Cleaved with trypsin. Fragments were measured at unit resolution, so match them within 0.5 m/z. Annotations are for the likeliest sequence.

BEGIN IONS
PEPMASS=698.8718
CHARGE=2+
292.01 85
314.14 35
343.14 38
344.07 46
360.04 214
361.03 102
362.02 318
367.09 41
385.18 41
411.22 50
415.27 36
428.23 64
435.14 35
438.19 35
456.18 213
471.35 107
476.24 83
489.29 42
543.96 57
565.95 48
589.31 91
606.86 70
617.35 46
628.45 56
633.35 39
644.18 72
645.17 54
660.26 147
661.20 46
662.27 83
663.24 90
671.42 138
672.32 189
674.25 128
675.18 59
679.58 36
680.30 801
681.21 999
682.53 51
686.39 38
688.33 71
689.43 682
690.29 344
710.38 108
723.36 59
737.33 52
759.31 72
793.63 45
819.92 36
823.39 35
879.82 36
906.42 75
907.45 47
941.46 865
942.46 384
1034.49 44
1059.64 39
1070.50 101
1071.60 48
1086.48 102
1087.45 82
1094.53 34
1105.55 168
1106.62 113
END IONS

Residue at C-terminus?
Arginine (R)

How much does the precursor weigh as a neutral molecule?
It is 1395.729 Da, since (m/z − 1.00728) × 2 gives that value.

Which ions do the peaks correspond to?
489.29,y4
617.35,y6
674.25,y7
941.46,y10
1070.50,y11
606.86,y13^2
456.18,b5
723.36,b8
1094.53,b12
438.19,b5-H2O
428.23,a5
471.35,y10^2 or y4-H2O
689.43,precursor-H2O^2
675.18,y7 13C
942.46,y10 13C
1071.60,y11 13C

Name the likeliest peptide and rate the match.
LAAAEPGLGGAWGAR (almost certain)